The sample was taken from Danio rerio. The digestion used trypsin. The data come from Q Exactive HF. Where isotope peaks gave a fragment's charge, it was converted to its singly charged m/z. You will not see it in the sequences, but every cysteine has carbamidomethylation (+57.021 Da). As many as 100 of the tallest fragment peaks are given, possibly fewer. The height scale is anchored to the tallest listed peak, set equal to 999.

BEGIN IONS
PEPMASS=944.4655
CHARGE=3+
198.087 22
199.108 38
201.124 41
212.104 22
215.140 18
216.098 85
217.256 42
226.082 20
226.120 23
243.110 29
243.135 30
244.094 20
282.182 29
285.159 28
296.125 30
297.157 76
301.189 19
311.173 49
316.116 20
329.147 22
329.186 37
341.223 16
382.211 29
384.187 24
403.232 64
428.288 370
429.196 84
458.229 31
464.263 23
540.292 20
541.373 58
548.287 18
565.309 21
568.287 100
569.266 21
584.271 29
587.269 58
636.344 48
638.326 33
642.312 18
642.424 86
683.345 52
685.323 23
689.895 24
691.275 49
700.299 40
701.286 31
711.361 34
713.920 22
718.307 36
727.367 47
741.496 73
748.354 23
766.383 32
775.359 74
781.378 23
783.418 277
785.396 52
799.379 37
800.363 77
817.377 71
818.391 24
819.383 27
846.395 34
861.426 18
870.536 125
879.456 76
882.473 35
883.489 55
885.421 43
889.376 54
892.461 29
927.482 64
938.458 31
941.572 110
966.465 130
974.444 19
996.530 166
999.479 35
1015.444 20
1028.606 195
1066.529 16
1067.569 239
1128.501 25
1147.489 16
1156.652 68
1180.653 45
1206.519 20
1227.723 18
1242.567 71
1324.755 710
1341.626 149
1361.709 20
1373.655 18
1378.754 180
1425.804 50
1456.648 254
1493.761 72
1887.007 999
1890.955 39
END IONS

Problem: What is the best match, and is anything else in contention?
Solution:
1. NTLEEMVSEMNQTPAQSAEVTLPAIK (prob. 0.99)

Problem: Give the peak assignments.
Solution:
| m/z | ion |
|---|---|
| 428.288 | y(4) |
| 541.373 | y(5) |
| 642.424 | y(6) |
| 741.496 | y(7) |
| 870.536 | y(8) |
| 941.572 | y(9) |
| 1028.606 | y(10) |
| 1156.652 | y(11) |
| 1227.723 | y(12) |
| 1324.755 | y(13) |
| 1425.804 | y(14) |
| 216.098 | b(2) |
| 329.186 | b(3) |
| 458.229 | b(4) |
| 587.269 | b(5) |
| 718.307 | b(6) |
| 817.377 | b(7) |
| 198.087 | b(2)-H2O |
| 311.173 | b(3)-H2O |
| 569.266 | b(5)-H2O |
| 700.299 | b(6)-H2O |
| 701.286 | b(6)-NH3 |
| 799.379 | b(7)-H2O |
| 800.363 | b(7)-NH3 |
| 1015.444 | b(9)-H2O |
| 1147.489 | b(10)-NH3 |
| 301.189 | a(3) |
| 938.458 | p-H2O+++ |
| 282.182 | internal LPA |
| 297.157 | internal PAQ |
| 384.187 | internal PAQS |
| 584.271 | internal PAQSAE |

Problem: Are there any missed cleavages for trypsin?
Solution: There are none.

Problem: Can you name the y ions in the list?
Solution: y4, y5, y6, y7, y8, y9, y10, y11, y12, y13 and y14.